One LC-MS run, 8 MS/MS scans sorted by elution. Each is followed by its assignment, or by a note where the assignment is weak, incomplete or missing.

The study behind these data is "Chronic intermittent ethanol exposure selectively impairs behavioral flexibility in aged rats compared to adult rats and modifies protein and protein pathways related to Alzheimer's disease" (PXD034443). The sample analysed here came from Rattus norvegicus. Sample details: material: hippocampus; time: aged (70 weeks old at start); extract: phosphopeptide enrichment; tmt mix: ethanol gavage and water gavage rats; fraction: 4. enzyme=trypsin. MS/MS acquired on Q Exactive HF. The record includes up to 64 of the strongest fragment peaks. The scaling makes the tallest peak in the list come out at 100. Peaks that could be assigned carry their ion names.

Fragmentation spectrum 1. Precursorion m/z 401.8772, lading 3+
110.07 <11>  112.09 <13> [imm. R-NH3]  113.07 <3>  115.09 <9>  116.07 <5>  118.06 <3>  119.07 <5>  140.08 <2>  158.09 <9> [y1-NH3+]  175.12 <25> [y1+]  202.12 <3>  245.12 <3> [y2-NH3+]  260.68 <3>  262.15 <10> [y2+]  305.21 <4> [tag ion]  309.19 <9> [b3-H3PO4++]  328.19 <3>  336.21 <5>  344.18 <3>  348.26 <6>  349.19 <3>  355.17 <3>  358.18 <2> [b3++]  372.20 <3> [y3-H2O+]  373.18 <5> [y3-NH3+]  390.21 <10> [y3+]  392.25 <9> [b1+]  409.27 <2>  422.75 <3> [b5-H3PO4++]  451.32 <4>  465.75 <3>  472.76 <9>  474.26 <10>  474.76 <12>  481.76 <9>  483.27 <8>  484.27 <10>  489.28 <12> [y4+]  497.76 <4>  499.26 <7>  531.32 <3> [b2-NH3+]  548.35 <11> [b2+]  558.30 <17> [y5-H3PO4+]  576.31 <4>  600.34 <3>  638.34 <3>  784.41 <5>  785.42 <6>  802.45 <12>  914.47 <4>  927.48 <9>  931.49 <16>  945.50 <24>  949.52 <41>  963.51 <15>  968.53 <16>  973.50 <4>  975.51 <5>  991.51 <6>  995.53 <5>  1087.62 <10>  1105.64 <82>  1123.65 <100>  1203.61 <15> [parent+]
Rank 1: [TMTpro]-SRS[Phospho]VQSR (confidence 99%)
Precursor mass error: +0.4 ppm; Intensity explained: 24%; Organism: Rattus norvegicus

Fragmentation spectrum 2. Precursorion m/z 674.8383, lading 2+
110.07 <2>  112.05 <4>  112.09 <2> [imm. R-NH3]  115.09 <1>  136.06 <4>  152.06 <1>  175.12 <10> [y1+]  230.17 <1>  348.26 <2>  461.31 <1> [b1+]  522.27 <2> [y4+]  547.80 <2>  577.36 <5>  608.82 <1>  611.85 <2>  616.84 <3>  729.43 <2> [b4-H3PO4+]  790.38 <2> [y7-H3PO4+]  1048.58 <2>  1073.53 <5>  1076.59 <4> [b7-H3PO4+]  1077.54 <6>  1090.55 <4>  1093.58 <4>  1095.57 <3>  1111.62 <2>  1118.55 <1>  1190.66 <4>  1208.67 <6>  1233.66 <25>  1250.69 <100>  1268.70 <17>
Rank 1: [TMTpro]-RAQS[Phospho]FAER (confidence 90%)
Precursor mass error: -0.0 ppm; Intensity explained: 10%; Organism: Rattus norvegicus

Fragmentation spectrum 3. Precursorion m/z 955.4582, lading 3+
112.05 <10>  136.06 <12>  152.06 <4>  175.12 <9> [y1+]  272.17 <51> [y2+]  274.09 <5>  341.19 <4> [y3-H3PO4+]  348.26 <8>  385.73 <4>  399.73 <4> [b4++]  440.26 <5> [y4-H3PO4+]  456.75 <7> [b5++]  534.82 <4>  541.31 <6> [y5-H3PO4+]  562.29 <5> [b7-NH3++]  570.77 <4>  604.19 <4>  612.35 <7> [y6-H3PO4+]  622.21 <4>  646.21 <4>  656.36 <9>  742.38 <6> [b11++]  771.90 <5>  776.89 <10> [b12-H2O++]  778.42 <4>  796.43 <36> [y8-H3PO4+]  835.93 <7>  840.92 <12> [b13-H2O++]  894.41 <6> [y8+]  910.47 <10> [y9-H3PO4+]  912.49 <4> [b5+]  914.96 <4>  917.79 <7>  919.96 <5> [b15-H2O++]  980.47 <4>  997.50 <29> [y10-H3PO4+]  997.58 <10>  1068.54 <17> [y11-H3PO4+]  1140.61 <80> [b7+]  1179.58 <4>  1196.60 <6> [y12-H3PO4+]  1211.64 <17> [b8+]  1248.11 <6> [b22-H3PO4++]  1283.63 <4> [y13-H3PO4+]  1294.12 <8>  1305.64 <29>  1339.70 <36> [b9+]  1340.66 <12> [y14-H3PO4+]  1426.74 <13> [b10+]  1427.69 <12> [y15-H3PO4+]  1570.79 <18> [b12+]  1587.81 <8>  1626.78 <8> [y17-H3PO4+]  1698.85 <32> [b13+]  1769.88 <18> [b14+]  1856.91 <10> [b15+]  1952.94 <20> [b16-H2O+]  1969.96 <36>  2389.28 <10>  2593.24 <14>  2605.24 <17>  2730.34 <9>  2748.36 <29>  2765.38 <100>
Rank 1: [TMTpro]-REHANIDAQSGSQASNPSATVS[Phospho]PR (confidence 99%)
Precursor mass error: -0.2 ppm; Intensity explained: 58%; Organism: Rattus norvegicus

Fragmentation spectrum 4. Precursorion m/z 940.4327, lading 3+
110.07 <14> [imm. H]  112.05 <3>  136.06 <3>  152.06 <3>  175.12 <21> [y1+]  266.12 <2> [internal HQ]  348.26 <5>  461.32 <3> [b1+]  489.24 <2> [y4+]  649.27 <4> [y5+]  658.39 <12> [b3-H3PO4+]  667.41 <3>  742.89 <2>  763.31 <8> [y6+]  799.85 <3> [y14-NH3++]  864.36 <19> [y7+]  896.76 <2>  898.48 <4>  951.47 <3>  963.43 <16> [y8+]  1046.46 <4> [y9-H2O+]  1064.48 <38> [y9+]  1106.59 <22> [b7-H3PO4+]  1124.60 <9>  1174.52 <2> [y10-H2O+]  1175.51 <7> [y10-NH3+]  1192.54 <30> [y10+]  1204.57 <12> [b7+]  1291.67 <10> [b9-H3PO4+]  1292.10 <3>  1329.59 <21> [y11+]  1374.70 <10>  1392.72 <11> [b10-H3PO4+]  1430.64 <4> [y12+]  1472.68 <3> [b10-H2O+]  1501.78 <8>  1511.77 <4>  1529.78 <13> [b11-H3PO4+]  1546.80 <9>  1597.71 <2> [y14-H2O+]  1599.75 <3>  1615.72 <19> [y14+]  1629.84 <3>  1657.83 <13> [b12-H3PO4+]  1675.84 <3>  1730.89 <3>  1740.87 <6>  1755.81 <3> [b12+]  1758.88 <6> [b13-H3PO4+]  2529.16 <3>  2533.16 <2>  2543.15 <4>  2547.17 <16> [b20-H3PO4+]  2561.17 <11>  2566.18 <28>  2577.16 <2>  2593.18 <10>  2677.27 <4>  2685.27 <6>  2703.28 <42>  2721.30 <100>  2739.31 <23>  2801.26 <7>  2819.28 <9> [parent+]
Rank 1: [TMTpro]-RQS[Phospho]GLYDGQTHQTVTNC[Carbamidomethyl]AQDR (confidence 99%)
Precursor mass error: -0.6 ppm; Intensity explained: 51%; Organism: Rattus norvegicus

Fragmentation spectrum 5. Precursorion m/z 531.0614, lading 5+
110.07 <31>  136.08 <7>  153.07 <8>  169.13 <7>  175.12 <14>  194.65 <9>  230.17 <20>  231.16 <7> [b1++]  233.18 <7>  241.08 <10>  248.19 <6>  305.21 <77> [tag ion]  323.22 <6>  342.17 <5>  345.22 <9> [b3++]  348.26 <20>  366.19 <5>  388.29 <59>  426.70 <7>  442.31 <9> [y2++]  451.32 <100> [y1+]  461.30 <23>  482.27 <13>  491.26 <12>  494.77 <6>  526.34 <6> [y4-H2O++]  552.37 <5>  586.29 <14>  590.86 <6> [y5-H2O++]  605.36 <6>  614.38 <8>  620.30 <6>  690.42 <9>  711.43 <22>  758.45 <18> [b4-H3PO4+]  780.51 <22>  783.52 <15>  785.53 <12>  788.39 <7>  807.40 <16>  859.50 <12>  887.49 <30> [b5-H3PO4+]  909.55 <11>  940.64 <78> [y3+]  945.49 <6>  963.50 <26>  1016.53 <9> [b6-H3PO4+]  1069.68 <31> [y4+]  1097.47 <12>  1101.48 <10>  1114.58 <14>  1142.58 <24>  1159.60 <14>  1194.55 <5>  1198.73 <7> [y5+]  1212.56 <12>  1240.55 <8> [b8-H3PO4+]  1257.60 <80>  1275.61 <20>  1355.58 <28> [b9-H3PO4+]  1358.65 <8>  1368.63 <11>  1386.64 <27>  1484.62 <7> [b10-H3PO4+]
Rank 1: [TMTpro]-RVES[Phospho]EES[Phospho]GDEEGK[TMTpro]K[TMTpro] (confidence 99%)
Precursor mass error: -0.1 ppm; Intensity explained: 38%

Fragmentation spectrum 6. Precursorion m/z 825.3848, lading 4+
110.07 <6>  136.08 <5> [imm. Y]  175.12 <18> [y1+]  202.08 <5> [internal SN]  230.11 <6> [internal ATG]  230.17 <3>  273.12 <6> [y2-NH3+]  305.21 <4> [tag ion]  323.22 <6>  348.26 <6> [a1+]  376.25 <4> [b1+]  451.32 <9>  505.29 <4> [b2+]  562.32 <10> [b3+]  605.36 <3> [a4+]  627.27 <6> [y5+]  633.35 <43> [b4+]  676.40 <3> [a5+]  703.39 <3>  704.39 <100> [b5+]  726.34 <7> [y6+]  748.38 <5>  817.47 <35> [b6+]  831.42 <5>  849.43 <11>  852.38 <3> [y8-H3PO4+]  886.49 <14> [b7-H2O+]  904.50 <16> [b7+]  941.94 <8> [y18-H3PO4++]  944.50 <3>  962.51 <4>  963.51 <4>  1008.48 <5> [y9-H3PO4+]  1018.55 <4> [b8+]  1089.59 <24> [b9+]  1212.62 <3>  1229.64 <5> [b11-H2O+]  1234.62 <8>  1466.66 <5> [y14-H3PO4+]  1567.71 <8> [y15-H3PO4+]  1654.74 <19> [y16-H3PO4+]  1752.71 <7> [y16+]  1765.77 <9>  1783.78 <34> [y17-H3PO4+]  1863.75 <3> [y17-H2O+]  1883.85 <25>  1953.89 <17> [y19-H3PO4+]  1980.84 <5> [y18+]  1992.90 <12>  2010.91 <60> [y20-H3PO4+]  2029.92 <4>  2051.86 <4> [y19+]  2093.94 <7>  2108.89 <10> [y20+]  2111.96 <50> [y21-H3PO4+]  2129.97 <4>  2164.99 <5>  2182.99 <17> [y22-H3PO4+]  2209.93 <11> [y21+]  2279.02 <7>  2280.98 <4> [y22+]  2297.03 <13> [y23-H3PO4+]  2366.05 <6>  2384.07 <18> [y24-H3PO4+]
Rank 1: [TMTpro]-AEGAALSNATGAVESTSQAGDRGS[Phospho]VSSYDR (confidence 90%) or [TMTpro]-AEGAALSNATGAVESTS[Phospho]QAGDRGSVSSYDR (confidence 5%)
Precursor mass error: +0.9 ppm; Intensity explained: 81%; Organism: Rattus norvegicus

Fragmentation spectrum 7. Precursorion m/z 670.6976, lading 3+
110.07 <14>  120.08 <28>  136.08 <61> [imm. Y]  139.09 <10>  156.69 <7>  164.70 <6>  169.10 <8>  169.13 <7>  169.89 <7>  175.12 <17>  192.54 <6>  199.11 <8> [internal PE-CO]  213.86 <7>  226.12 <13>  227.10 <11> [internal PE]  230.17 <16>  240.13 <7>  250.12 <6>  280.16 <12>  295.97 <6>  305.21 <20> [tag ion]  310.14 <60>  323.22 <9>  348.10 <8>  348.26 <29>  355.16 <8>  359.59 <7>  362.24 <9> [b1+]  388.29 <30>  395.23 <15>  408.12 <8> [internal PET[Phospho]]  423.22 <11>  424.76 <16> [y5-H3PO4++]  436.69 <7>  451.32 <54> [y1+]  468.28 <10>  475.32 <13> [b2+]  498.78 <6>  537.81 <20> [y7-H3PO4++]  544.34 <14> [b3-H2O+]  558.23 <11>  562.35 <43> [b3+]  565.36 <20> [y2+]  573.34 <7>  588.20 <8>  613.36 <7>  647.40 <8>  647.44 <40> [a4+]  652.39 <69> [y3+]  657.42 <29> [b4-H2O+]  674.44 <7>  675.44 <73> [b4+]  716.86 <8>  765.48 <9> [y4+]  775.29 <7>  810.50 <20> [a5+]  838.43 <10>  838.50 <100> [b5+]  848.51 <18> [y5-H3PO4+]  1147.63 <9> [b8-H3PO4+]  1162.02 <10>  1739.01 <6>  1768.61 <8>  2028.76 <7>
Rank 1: [TMTpro]-GISIYPET[Phospho]LSNK[TMTpro] (confidence 99%)
Precursor mass error: -1.1 ppm; Intensity explained: 58%; Organism: Rattus norvegicus

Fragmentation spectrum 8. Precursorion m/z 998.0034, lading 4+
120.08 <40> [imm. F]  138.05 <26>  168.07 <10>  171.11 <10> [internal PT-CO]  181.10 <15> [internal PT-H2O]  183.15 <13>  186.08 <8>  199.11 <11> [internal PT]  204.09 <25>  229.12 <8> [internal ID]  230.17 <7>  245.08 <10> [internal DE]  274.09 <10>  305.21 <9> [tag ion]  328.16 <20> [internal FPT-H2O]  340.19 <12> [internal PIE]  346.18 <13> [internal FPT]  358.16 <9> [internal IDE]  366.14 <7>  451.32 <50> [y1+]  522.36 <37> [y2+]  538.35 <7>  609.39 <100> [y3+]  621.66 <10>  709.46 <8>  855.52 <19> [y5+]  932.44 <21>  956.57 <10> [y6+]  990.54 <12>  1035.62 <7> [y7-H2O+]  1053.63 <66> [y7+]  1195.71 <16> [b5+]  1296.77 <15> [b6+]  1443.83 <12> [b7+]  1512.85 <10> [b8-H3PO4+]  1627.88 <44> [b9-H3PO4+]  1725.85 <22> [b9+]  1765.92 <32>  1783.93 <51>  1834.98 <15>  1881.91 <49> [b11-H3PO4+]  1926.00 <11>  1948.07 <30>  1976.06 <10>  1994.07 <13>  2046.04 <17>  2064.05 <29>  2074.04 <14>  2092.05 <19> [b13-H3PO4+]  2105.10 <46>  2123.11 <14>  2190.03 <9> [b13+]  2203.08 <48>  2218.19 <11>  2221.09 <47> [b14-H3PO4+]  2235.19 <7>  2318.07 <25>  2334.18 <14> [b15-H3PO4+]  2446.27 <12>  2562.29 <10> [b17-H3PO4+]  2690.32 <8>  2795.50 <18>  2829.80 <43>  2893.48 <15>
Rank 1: [TMTpro]-IK[TMTpro]ESETFS[Phospho]DSS[Phospho]PIEIIDEFPTFVSAK[TMTpro] (confidence 70%) or [TMTpro]-IK[TMTpro]ESETFS[Phospho]DS[Phospho]SPIEIIDEFPTFVSAK[TMTpro] (confidence 20%) or [TMTpro]-IK[TMTpro]ESETFSDS[Phospho]S[Phospho]PIEIIDEFPTFVSAK[TMTpro] (confidence 10%)
Organism: Rattus norvegicus